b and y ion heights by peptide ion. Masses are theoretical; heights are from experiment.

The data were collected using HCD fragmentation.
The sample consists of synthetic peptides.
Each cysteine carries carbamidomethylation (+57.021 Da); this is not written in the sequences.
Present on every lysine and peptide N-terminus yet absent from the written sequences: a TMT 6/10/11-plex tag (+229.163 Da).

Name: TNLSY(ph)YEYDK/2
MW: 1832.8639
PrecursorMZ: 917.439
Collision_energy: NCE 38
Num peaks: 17
331.218 24 b1
376.276 100 y1
445.261 37 b2
491.303 16 y2
558.345 21 b3
645.377 18 b4
654.366 19 y3
783.409 9 y4
888.407 5 b5
946.472 9 y5
1051.470 3 b6
1180.512 5 b7
1189.502 3 y6
1276.534 4 y7
1343.576 2 b8
1389.618 1 y8
1458.603 4 b9

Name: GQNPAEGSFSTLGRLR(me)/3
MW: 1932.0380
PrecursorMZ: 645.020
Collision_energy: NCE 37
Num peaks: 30
189.135 35 y1
258.174 2 y4(2+)
287.192 6 b1
302.219 6 y2
314.716 4 y5(2+)
365.240 3 y6(2+)
408.756 4 y7(2+)
415.250 17 b2
482.290 7 y8(2+)
515.341 4 y4
525.806 5 y9(2+)
529.293 100 b3
554.317 32 y10(2+)
618.838 6 y11(2+)
626.346 4 b4
628.425 4 y5
654.357 3 y12(2+)
697.383 19 b5
702.883 24 y13(2+)
729.473 4 y6
759.905 8 y14(2+)
816.421 14 b14(2+)
823.934 3 y15(2+)
826.426 17 b6
872.963 8 b15(2+)
883.447 7 b7
963.573 4 y8
970.479 11 b8
1107.627 4 y10
1236.670 3 y11

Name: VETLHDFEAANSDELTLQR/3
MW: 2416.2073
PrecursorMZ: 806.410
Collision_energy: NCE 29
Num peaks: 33
175.119 7 y1
303.178 3 y2
329.239 3 b1
405.240 18 b5(2+)
416.262 4 y3
458.281 5 b2
462.753 100 b6(2+)
517.309 6 y4
536.287 20 b7(2+)
559.329 16 b3
600.809 47 b8(2+)
630.393 8 y5
636.327 32 b9(2+)
671.846 9 b10(2+)
672.413 42 b4
728.867 3 b11(2+)
759.436 14 y6
772.383 2 b12(2+)
809.472 7 b5
829.897 3 b13(2+)
874.463 9 y7
894.418 2 b14(2+)
924.499 8 b6
961.495 16 y8
1071.567 2 b7
1075.538 26 y9
1146.575 24 y10
1200.610 6 b8
1217.612 24 y11
1271.647 1 b9
1346.655 11 y12
1493.723 8 y13
1608.750 6 y14

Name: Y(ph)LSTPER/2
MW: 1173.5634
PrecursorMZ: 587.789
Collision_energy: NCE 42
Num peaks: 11
175.119 100 y1
304.162 3 y2
401.214 43 y3
473.200 37 b1
502.262 9 y4
586.284 26 b2
589.294 8 y5
673.316 18 b3
702.378 10 y6
774.364 15 b4
1000.459 8 b6

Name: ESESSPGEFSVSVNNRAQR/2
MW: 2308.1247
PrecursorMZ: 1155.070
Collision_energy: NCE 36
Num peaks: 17
175.119 29 y1
359.213 49 b1
374.215 19 y3
446.245 16 b2
575.287 54 b3
662.319 48 b4
749.352 100 b5
780.898 46 y14(2+)
824.414 23 y15(2+)
867.930 48 y16(2+)
968.466 23 b16(2+)
975.967 79 y18(2+)
1032.468 49 b8
1068.014 49 b18(2+)
1179.537 28 b9
1277.671 38 y11
1560.788 28 y14

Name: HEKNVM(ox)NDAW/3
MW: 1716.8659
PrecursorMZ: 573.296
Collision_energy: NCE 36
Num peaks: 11
205.097 48 y1
276.134 11 y2
367.229 14 b1
427.268 25 b3(2+)
484.290 86 b4(2+)
496.272 14 b2
533.824 86 b5(2+)
607.342 25 b6(2+)
664.363 14 b7(2+)
721.877 100 b8(2+)
757.395 16 b9(2+)

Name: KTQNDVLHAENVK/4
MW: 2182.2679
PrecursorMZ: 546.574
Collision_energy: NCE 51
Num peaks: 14
294.218 2 b1(2+)
344.742 3 b2(2+)
376.276 14 y1
408.771 6 b3(2+)
465.792 8 b4(2+)
475.344 4 y2
523.306 100 b5(2+)
572.840 11 b6(2+)
587.428 2 b1
589.387 4 y3
629.382 3 b7(2+)
718.430 3 y4
789.467 2 y5
1045.604 4 b5